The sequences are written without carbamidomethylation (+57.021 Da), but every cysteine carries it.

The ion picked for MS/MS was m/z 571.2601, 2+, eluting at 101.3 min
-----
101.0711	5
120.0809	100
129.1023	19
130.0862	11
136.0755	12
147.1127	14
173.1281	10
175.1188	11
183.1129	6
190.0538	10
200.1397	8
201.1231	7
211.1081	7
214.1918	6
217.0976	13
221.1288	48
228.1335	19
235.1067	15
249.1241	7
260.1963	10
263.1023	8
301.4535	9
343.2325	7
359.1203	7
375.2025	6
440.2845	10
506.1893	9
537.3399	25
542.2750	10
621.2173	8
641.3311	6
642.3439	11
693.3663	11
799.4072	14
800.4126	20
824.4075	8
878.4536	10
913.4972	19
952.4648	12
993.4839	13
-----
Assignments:
  175.1188 y1+
  693.3663 y6+
  824.4075 y7+
  952.4648 y8+
  190.0538 b1+
  101.0711 immonium Q
  120.0809 immonium F
Peptide: [Acetyl]-M[Oxidation]QMNFSGLR, 99%
Elemental formula: C47H76N14O15S2; Monoisotopic mass: 1140.5056 Da; Precursor error: +0.0 ppm; Intensity explained: 28%; Cleavages seen: 4 of 8; Measured neutral mass: 1140.506 Da

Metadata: Sample from Sus scrofa domesticus. Proteins were digested with trypsin. The spectra come from Q Exactive HF, and fragmentation was by HCD.